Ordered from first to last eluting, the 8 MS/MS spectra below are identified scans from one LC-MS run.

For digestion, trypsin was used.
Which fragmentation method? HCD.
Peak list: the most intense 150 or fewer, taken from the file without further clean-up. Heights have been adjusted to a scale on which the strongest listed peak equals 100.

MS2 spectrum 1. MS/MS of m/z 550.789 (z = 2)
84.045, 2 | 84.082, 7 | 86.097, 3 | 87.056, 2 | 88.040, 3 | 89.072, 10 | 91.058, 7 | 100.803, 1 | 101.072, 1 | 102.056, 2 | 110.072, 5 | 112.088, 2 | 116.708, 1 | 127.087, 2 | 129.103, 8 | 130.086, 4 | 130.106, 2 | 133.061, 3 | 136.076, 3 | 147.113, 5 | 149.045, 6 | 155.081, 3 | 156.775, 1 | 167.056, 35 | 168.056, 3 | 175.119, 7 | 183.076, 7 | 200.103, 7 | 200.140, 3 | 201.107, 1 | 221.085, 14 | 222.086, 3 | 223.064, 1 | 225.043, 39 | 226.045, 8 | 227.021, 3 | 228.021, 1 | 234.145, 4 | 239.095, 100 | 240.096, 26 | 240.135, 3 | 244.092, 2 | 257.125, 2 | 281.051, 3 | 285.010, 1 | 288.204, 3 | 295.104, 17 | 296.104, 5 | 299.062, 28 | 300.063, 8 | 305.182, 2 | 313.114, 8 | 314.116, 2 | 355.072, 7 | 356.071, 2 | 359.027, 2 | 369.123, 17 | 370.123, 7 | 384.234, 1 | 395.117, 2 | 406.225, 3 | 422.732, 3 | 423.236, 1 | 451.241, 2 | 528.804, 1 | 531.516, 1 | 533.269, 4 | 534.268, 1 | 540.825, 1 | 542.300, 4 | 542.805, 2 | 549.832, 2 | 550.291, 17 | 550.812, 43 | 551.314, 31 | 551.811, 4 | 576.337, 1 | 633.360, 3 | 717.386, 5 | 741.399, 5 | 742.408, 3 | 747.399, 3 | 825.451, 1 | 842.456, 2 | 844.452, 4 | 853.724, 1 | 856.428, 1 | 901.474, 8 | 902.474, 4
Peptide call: AQGPNGGLTASK 90%
Matched intensity: 13%; Order not shown by the fragments: A1-Q2, G7-T9
Interpreted peaks: 84.045 imm(Q-NH3) | 84.082 imm(K-NH3) | 86.097 imm(L/I) | 87.056 imm(N) | 101.072 imm(Q) | 129.103 y(1)-H2O | 130.086 y(1)-NH3 | 130.106 y(1)-H2O+i | 147.113 y(1) | 183.076 b(2)-NH3 | 200.103 b(2) | 201.107 b(2)+i | 234.145 y(2) | 257.125 b(3) | 305.182 y(3) | 422.732 y(9)²⁺ | 423.236 y(9)²⁺+i | 451.241 y(10)²⁺ | 576.337 y(6) | 633.360 y(7) | 747.399 y(8) | 844.452 y(9) | 901.474 y(10) | 902.474 y(10)+i

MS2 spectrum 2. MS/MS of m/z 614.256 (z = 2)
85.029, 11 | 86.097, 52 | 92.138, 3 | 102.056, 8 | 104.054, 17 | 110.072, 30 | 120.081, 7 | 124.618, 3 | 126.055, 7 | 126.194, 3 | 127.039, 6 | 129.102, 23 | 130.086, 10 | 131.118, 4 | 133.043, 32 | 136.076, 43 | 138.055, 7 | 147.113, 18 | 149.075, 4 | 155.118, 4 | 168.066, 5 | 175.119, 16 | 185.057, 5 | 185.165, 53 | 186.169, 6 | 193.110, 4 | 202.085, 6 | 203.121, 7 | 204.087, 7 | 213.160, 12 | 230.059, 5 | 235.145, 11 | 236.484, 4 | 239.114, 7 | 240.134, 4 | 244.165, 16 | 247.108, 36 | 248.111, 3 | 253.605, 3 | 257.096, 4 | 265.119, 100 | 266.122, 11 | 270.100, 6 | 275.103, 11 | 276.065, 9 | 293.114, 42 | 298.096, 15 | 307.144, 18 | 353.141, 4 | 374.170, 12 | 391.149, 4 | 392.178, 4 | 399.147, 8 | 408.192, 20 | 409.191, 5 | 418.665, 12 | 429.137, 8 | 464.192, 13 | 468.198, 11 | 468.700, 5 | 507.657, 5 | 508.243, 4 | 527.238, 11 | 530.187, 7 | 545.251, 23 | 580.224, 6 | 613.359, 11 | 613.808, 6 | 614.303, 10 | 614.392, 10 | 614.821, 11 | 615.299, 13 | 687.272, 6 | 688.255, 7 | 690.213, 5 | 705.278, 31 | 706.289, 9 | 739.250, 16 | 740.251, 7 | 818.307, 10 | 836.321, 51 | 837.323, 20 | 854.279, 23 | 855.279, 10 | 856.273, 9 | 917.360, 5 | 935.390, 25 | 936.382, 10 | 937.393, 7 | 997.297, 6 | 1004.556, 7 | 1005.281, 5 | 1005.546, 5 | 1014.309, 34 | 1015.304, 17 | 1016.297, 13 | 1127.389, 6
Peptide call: EYVMC(cam)HTC(cam)K 99%
Matched intensity: 53%; Order not shown by the fragments: E1-Y2
Interpreted peaks: 102.056 a(1) | 104.054 imm(M) | 110.072 imm(H) | 129.102 y(1)-H2O | 130.086 y(1)-NH3 | 133.043 imm(C(cam)) | 136.076 imm(Y) | 147.113 y(1) | 239.114 int. HT | 265.119 a(2) | 266.122 a(2)+i | 270.100 int. C(cam)H-CO | 275.103 b(2)-H2O | 293.114 b(2) | 298.096 int. C(cam)H | 307.144 y(2) | 353.141 y(5)²⁺ | 374.170 b(3)-H2O | 391.149 int. VMC(cam) | 392.178 b(3) | 399.147 int. C(cam)HT | 408.192 y(3) | 409.191 y(3)+i | 418.665 y(6)²⁺ | 429.137 int. MC(cam)H | 468.198 y(7)²⁺ | 468.700 y(7)²⁺+i | 527.238 y(4)-H2O | 530.187 int. MC(cam)HT | 545.251 y(4) | 687.272 y(5)-H2O | 688.255 y(5)-NH3 | 705.278 y(5) | 818.307 y(6)-H2O | 836.321 y(6) | 837.323 y(6)+i | 935.390 y(7)
Apparently also in the isolation window: VLC(cam)DC(cam)DC(cam)ER, 2+, precursor 613.74. Ions: 175.119 y(1) | 213.160 b(2) | 464.192 y(3) | 739.250 y(5) | 854.279 y(6) | 1014.309 y(7) | 1127.389 y(8)

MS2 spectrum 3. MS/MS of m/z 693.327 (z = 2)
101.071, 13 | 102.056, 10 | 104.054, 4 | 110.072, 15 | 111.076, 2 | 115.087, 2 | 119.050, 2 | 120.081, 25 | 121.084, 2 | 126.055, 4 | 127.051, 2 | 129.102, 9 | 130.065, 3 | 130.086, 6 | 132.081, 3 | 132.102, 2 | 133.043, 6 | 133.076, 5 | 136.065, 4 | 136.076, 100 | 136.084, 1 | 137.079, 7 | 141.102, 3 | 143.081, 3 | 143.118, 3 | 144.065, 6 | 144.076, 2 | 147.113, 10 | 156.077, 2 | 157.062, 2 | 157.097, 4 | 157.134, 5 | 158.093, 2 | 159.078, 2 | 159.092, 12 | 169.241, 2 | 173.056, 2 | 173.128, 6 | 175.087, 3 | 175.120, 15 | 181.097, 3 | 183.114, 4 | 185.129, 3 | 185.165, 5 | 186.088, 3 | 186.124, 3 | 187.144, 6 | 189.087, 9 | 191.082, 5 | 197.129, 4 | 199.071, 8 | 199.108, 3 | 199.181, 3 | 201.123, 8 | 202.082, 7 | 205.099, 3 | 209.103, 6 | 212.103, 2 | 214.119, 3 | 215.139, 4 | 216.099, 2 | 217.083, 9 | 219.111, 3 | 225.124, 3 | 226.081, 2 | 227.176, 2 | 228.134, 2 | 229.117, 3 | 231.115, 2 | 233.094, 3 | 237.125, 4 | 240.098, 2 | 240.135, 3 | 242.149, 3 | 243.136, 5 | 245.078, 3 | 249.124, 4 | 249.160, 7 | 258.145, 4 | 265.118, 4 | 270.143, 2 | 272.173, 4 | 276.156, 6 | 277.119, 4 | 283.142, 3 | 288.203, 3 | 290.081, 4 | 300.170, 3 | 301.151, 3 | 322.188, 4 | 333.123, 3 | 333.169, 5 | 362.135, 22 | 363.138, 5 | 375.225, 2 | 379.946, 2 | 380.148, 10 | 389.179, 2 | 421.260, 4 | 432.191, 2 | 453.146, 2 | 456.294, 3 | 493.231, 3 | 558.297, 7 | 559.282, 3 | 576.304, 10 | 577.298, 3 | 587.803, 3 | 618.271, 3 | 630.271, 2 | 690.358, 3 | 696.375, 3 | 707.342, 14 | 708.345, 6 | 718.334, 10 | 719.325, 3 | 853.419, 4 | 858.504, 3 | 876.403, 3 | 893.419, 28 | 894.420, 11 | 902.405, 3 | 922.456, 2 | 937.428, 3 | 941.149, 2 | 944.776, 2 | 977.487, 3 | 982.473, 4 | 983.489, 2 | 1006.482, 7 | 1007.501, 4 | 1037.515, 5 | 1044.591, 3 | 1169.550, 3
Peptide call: DTYLWMSNVEK 99%
Matched intensity: 50%; Order not shown by the fragments: D1-T2, S7-N8
Interpreted peaks: 102.056 imm(E) | 104.054 imm(M) | 129.102 y(1)-H2O | 130.086 y(1)-NH3 | 136.076 imm(Y) | 137.079 imm(Y)+i | 147.113 y(1) | 159.092 imm(W) | 186.124 int. NV-CO | 189.087 a(2) | 199.071 b(2)-H2O | 201.123 int. VE-CO | 202.082 int. SN | 214.119 int. NV | 217.083 b(2) | 229.117 int. VE | 237.125 int. TY-CO | 258.145 y(2)-H2O | 265.118 int. TY | 276.156 y(2) | 283.142 int. SNV-H2O | 300.170 int. LW | 301.151 int. SNV | 333.123 int. MSN | 362.135 b(3)-H2O | 363.138 b(3)-H2O+i | 375.225 y(3) | 380.148 b(3) | 432.191 int. MSNV | 493.231 b(4) | 558.297 y(5)-H2O | 559.282 y(5)-NH3 | 576.304 y(5) | 707.342 y(6) | 708.345 y(6)+i | 876.403 y(7)-NH3 | 893.419 y(7) | 894.420 y(7)+i

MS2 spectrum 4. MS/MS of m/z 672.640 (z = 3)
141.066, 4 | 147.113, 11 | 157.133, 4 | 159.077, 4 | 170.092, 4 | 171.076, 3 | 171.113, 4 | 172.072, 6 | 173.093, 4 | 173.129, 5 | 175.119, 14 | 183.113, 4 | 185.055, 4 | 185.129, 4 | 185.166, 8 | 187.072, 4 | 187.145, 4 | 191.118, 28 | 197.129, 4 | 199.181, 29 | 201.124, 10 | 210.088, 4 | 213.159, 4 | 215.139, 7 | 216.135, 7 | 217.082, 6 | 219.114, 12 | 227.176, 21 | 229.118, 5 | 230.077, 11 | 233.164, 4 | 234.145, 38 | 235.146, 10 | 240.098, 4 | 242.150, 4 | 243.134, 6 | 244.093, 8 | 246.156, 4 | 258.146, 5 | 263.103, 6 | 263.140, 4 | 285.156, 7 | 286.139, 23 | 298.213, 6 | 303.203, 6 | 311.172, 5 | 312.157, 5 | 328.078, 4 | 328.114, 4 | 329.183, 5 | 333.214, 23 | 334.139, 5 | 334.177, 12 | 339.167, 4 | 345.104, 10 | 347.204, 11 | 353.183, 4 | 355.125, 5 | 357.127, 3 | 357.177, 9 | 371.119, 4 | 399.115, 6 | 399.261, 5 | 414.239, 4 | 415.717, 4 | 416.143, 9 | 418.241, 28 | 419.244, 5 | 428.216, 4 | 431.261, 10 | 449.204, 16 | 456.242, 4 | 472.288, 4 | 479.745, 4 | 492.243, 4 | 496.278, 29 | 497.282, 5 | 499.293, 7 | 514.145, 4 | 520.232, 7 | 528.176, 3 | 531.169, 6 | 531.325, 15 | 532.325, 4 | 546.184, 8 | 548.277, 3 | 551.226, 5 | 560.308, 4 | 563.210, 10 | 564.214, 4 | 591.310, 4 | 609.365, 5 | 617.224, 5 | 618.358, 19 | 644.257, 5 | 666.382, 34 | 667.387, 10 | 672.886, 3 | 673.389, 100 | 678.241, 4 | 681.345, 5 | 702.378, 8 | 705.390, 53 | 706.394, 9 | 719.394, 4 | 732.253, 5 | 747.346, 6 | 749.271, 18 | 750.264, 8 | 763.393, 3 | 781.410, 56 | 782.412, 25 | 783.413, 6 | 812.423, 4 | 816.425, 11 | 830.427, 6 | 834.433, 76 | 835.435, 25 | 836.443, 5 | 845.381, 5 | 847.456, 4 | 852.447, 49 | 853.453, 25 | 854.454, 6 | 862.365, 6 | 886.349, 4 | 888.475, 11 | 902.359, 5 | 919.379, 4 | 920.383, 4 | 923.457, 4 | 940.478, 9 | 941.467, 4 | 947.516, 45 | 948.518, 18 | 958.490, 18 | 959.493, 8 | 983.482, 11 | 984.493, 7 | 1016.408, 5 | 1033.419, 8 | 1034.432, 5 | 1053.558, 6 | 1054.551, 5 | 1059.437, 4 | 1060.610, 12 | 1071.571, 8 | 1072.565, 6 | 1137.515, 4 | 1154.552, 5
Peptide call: AFDNDADLGNMADGLYVSK 99%
Matched intensity: 49%; Order not shown by the fragments: A1-F2, N4-D5, A6-D7
Interpreted peaks: 147.113 y(1) | 159.077 int. DA-CO | 171.113 int. LG | 172.072 int. GN | 187.072 int. DA | 191.118 a(2) | 201.124 int. DL-CO | 216.135 y(2)-H2O | 219.114 b(2) | 229.118 int. DL | 230.077 int. DN | 234.145 y(2) | 235.146 int. YV-CO | 244.093 int. ADG | 263.103 int. FD | 263.140 int. YV | 285.156 int. LGN | 286.139 int. DLG | 333.214 y(3) | 334.139 b(3) | 334.177 int. GLY | 345.104 int. DND | 357.177 int. ADLG | 416.143 int. DNDA | 449.204 int. DGLY | 492.243 y(9)²⁺ | 496.278 y(4) | 497.282 y(4)+i | 546.184 b(5)-NH3 | 563.210 b(5) | 564.214 b(5)+i | 609.365 y(5) | 617.224 b(6)-NH3 | 666.382 y(6) | 667.387 y(6)+i | 732.253 b(7)-NH3 | 749.271 b(7) | 763.393 y(7)-H2O | 781.410 y(7) | 782.412 y(7)+i | 783.413 y(7)+2i | 834.433 y(8)-H2O | 835.435 y(8)-H2O+i | 836.443 y(8)-H2O+2i | 852.447 y(8) | 853.453 y(8)+i | 854.454 y(8)+2i | 862.365 b(8) | 902.359 b(9)-NH3 | 919.379 b(9) | 920.383 b(9)+i | 983.482 y(9) | 984.493 y(9)+i | 1016.408 b(10)-NH3 | 1033.419 b(10) | 1034.432 b(10)+i | 1137.515 y(11)-NH3 | 1154.552 y(11)

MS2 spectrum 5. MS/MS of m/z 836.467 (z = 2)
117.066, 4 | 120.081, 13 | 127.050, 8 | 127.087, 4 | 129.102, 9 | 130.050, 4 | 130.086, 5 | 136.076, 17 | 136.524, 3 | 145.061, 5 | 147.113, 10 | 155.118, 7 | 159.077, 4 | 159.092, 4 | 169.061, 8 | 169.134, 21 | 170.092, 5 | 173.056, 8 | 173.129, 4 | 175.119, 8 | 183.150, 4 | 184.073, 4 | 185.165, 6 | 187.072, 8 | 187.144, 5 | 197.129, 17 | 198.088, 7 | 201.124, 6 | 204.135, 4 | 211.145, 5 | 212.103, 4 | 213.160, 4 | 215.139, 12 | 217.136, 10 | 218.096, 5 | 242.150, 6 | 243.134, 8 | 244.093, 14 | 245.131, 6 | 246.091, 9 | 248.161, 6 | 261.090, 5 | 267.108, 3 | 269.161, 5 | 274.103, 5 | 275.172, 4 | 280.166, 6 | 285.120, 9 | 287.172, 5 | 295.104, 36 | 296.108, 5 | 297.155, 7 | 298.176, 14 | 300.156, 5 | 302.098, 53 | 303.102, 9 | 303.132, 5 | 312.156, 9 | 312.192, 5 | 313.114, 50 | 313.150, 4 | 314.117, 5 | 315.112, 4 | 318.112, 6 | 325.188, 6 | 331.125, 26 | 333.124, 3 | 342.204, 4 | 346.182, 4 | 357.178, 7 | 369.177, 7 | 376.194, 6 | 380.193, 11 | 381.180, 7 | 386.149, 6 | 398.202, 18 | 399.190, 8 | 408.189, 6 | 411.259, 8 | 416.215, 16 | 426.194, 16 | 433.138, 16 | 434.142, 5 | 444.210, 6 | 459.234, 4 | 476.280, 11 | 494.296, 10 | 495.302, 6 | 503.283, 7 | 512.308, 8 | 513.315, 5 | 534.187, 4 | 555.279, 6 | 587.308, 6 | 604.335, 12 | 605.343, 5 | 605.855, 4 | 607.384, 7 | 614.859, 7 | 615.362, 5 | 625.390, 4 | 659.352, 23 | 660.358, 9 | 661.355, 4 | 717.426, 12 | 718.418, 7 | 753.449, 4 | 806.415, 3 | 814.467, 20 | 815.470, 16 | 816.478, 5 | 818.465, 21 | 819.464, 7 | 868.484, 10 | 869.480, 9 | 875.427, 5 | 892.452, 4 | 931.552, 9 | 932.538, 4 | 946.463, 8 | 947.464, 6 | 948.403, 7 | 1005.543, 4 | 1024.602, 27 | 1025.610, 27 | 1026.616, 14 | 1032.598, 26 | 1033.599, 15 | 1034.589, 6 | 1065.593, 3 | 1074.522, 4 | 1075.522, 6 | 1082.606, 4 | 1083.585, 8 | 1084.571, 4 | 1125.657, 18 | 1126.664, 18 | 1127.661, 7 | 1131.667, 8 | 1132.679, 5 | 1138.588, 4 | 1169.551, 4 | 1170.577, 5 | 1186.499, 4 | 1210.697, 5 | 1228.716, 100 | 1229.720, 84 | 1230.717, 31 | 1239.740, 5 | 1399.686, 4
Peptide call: EGGSIPVTLTIQDLTK 99%
Matched intensity: 39%; Order not shown by the fragments: E1-G2, T10-I11, Q12-L14
Interpreted peaks: 129.102 y(1)-H2O | 130.086 y(1)-NH3 | 147.113 y(1) | 159.077 a(2) | 169.061 b(2)-H2O | 187.072 b(2) | 244.093 b(3) | 248.161 y(2) | 280.166 int. SIP-H2O | 298.176 int. SIP | 303.132 a(4) | 313.114 b(4)-H2O | 314.117 b(4)-H2O+i | 331.125 b(4) | 357.178 int. IQD | 411.259 int. IPVT | 416.215 a(5) | 426.194 b(5)-H2O | 444.210 b(5) | 512.308 int. PVTLT | 513.315 int. PVTLT+i | 587.308 y(5)-NH3 | 604.335 y(5) | 605.343 y(5)+i | 605.855 y(11)-H2O²⁺ | 614.859 y(11)²⁺ | 615.362 y(11)²⁺+i | 625.390 int. PVTLTI | 818.465 y(7) | 819.464 y(7)+i | 931.552 y(8) | 1032.598 y(9) | 1033.599 y(9)+i | 1131.667 y(10) | 1132.679 y(10)+i | 1210.697 y(11)-H2O | 1228.716 y(11) | 1229.720 y(11)+i | 1230.717 y(11)+2i
Apparently also in the isolation window: DGEMITPLPTLNEIK, 2+, precursor 835.94. Ions: 173.056 b(2) | 302.098 b(3) | 433.138 b(4) | 503.283 y(4) | 814.467 y(7) | 1024.602 y(9) | 1125.657 y(10)

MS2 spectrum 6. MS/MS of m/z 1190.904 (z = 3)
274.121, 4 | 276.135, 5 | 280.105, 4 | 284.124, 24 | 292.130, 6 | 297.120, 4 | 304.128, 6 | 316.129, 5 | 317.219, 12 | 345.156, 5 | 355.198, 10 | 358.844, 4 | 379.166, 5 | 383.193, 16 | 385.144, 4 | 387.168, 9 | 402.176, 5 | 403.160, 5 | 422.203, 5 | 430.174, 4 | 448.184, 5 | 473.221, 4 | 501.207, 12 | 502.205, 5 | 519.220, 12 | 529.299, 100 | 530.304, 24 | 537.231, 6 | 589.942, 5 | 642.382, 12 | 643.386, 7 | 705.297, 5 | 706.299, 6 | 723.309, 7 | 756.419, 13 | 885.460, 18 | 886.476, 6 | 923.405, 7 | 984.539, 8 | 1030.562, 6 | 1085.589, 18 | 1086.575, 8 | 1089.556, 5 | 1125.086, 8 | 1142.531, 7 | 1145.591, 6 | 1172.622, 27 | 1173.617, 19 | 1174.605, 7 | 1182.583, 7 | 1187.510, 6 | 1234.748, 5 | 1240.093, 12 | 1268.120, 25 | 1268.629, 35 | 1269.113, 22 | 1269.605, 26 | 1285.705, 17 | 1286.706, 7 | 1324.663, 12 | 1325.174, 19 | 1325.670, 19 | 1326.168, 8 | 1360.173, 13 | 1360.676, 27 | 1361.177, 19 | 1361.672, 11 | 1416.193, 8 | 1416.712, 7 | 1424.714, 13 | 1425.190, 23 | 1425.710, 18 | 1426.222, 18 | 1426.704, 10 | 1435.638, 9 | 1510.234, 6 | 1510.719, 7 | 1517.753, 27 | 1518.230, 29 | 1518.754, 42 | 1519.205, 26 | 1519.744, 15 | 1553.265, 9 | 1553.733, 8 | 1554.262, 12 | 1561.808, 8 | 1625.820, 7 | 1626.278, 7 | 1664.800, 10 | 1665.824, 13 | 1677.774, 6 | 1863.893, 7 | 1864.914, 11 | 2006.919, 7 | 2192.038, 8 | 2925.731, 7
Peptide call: SSFGSAWEALGDDATREETFQLSTVENIPDAVK 99%
Matched intensity: 56%; Order not shown by the fragments: S1-G4, G11-Q21, P29-D30, A31-K33
Interpreted peaks: 274.121 int. SFG-H2O | 276.135 int. FQ | 284.124 int. PDA | 292.130 int. SFG | 304.128 b(3)-H2O | 316.129 int. WE | 317.219 y(3) | 345.156 int. SAW | 379.166 b(4) | 383.193 int. PDAV | 387.168 int. AWE | 402.176 int. GSAW | 448.184 b(5)-H2O | 519.220 b(6)-H2O | 529.299 y(5) | 530.304 y(5)+i | 537.231 b(6) | 642.382 y(6) | 643.386 y(6)+i | 705.297 b(7)-H2O | 723.309 b(7) | 756.419 y(7) | 885.460 y(8) | 923.405 b(9) | 984.539 y(9) | 1085.589 y(10) | 1172.622 y(11) | 1173.617 y(11)+i | 1268.120 y(23)²⁺ | 1268.629 y(23)²⁺+i | 1285.705 y(12) | 1286.706 y(12)+i | 1324.663 y(24)²⁺ | 1325.174 y(24)²⁺+i | 1325.670 y(24)²⁺+2i | 1326.168 y(24)²⁺+3i | 1360.173 y(25)²⁺ | 1360.676 y(25)²⁺+i | 1361.177 y(25)²⁺+2i | 1361.672 y(25)²⁺+3i | 1416.193 y(26)-NH3²⁺ | 1424.714 y(26)²⁺ | 1517.753 y(27)²⁺ | 1553.265 y(28)²⁺

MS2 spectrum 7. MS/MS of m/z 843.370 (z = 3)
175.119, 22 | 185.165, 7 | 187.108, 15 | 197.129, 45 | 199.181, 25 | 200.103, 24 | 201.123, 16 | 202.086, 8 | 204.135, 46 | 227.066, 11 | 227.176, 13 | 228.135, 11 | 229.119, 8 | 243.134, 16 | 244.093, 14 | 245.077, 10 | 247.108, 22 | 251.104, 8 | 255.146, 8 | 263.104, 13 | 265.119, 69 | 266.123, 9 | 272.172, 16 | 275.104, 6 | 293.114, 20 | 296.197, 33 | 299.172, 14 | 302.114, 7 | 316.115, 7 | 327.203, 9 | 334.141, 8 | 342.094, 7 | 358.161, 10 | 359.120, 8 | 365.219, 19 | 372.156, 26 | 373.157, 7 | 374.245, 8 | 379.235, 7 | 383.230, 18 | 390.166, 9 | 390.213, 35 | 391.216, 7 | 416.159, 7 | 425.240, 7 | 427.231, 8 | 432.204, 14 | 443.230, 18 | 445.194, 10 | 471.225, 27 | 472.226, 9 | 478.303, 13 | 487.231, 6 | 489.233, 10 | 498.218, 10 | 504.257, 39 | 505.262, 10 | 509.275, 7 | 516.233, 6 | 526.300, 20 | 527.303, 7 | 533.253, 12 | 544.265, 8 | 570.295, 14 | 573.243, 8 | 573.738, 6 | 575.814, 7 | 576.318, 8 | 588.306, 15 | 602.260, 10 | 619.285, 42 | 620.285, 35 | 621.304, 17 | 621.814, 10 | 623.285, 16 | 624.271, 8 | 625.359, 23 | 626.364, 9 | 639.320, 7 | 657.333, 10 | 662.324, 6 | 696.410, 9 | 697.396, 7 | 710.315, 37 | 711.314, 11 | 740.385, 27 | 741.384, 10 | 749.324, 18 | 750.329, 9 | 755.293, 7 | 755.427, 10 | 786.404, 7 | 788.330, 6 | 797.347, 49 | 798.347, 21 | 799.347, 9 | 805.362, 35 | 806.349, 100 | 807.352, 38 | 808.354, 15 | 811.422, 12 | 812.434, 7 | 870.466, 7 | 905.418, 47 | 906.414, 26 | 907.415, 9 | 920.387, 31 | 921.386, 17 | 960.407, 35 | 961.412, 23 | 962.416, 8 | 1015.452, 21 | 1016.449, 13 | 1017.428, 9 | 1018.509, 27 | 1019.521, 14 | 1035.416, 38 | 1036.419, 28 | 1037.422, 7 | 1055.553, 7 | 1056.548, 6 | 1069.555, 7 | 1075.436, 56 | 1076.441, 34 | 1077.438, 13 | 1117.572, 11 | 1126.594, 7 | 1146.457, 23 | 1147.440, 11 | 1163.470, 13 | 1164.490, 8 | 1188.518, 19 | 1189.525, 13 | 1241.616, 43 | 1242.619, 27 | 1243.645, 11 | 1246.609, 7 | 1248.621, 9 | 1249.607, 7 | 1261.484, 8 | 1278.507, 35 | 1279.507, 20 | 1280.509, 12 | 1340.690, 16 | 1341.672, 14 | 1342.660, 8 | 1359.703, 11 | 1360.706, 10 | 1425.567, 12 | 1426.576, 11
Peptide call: EYPVVSIEDAFDQDDWDNWGK 99%
Matched intensity: 35%; Order not shown by the fragments: E1-Y2, S6-A10, G20-K21
Interpreted peaks: 187.108 y(2)-NH3 | 204.135 y(2) | 265.119 a(2) | 266.123 a(2)+i | 275.104 b(2)-H2O | 293.114 b(2) | 296.197 int. PVV | 316.115 int. EDA | 334.141 int. DAF | 358.161 int. IED | 359.120 int. DQD | 372.156 b(3)-H2O | 373.157 b(3)-H2O+i | 383.230 int. PVVS | 390.166 b(3) | 390.213 y(3) | 391.216 y(3)+i | 416.159 int. WDN | 445.194 int. SIED | 471.225 b(4)-H2O | 472.226 b(4)-H2O+i | 487.231 y(4)-NH3 | 489.233 b(4) | 504.257 y(4) | 505.262 y(4)+i | 570.295 b(5)-H2O | 573.243 y(9)-H2O²⁺ | 588.306 b(5) | 602.260 y(5)-NH3 | 619.285 y(5) | 625.359 int. PVVSIE | 626.364 int. PVVSIE+i | 657.333 b(6)-H2O | 788.330 y(6)-NH3 | 805.362 y(6) | 920.387 y(7) | 921.386 y(7)+i | 1035.416 y(8) | 1036.419 y(8)+i | 1037.422 y(8)+2i | 1146.457 y(9)-NH3 | 1163.470 y(9) | 1261.484 y(10)-NH3 | 1278.507 y(10) | 1279.507 y(10)+i | 1280.509 y(10)+2i | 1425.567 y(11) | 1426.576 y(11)+i

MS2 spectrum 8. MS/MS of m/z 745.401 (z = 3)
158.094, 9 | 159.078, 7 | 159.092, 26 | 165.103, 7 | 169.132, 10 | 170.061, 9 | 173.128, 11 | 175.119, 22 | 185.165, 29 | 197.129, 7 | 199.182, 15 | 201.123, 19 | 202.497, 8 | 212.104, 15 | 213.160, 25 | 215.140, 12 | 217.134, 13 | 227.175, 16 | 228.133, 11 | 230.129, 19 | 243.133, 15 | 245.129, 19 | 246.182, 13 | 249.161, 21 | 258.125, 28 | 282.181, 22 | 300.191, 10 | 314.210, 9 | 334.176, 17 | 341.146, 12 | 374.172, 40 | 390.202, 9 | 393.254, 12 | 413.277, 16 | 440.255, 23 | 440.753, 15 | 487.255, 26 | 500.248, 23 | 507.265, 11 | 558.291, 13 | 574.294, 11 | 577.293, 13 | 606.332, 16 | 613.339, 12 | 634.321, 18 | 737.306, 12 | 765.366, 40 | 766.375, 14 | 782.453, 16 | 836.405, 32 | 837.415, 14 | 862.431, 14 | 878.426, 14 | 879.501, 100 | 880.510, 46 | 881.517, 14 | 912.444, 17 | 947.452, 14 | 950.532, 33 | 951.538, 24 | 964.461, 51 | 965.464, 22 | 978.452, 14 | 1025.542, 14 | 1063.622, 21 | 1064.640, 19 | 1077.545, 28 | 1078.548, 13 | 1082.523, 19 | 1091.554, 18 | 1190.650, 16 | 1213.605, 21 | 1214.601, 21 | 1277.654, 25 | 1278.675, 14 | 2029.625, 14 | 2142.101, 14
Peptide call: WALELGNSAGTALAPFELFVK 90%
Matched intensity: 37%; Order not shown by the fragments: W1-A2, L3-E4, G6-A12, F16-L18, V20-K21
Interpreted peaks: 159.092 imm(W) | 197.129 y(3)²⁺ | 230.129 a(2) | 246.182 y(2) | 258.125 b(2) | 282.181 int. LAP | 374.172 int. PFE | 390.202 int. FEL | 393.254 y(3) | 440.255 y(7)²⁺ | 440.753 y(7)²⁺+i | 487.255 int. PFEL | 500.248 b(4) | 613.339 b(5) | 782.453 y(6) | 879.501 y(7) | 880.510 y(7)+i | 881.517 y(7)+2i | 950.532 y(8) | 951.538 y(8)+i | 1063.622 y(9) | 1082.523 b(11)-H2O
Apparently also in the isolation window: VLSLIQAWADAFR, 2+, precursor 745.41. Ions: 175.119 y(1) | 213.160 b(2) | 300.191 b(3) | 413.277 b(4) | 765.366 y(6) | 836.405 y(7) | 1077.545 y(9)